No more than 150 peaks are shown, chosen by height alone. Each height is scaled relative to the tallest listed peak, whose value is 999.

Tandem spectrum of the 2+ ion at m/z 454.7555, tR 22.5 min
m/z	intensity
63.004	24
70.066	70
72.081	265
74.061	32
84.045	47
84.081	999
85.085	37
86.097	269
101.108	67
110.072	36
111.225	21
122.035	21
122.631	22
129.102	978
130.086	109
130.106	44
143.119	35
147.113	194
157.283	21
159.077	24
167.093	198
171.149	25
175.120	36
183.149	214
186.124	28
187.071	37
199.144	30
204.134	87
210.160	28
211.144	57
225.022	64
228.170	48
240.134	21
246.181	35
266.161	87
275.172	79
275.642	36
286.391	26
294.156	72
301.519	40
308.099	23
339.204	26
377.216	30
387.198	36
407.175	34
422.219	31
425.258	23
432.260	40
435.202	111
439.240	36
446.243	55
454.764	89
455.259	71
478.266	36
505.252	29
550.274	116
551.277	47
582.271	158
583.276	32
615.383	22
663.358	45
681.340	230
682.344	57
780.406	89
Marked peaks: 147.113 y1 | 204.134 y2 | 275.172 y3 | 435.202 y4 | 582.271 y5 | 681.340 y6 | 780.406 y7 | 228.170 b2 | 129.102 y1-H2O | 130.086 y1-NH3 | 186.124 y2-H2O | 210.160 b2-H2O | 211.144 b2-NH3 | 101.108 a1 | 446.243 p-NH3²⁺ | 407.175 internal VFC(cam) | 72.081 Imm-V | 84.081 Imm-K-NH3 | 85.085 Imm-K-NH3 isotope | 130.106 y1-H2O isotope | 583.276 y5 isotope | 682.344 y6 isotope
Best match: KVVFC(cam)AGK (prob. 99%)
Chemical formula: C41H69N11O10S
Theoretical neutral mass: 907.4950 Da
Matched intensity: 63%
Bonds covered: 7 of 7
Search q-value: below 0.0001
Observed mass: 907.496 Da
Order not fixed by the main ion series: none

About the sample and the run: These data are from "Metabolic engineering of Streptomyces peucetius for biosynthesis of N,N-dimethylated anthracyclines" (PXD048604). Organism of origin: Streptomyces peucetius subsp. caesius. Peptides were produced with trypsin as the protease. Mass spectrometer Q Exactive HF, fragmentation HCD.